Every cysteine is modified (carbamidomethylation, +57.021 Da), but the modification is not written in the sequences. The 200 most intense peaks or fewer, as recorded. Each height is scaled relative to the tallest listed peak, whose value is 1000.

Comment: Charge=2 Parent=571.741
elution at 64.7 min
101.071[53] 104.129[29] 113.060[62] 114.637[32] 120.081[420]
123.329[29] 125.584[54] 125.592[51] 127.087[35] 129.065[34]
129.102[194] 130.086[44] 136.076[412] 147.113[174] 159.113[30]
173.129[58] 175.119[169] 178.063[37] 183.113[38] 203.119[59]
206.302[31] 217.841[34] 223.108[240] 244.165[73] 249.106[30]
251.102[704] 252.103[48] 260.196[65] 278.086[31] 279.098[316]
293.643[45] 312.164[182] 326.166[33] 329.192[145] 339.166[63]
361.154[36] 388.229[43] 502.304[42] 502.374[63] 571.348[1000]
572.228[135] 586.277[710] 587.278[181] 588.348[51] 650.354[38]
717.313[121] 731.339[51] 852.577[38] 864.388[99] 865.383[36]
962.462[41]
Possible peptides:
* DYFMPCPGR, 99%
Formula: C50H71N13O14S2
Calculated monoisotopic mass: 1141.4685 Da
Matched intensity: 53%
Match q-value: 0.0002
Source protein: Hemopexin (HPX, P02790)
Residues: 226-234
Taxon: Homo sapiens
Residues whose order the peaks leave open: D1-Y2, P5-C6, P7-G8
Labelled peaks:
m/z 120.08: F immonium
m/z 136.08: Y immonium
m/z 175.12: y1
m/z 251.10: a2
m/z 252.10: a2 iso1
m/z 279.10: b2
m/z 293.64: y5(2+)
m/z 312.16: y3-17
m/z 329.19: y3
m/z 586.28: y5
m/z 587.28: y5 iso1
m/z 717.31: y6
m/z 864.39: y7

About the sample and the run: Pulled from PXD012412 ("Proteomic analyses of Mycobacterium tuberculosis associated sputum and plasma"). The study's record names Mycobacterium tuberculosis and Homo sapiens. Sample details: extract: FASP tryptic digest. Digestion protease: trypsin. Recorded with HCD fragmentation (instrument: Q Exactive).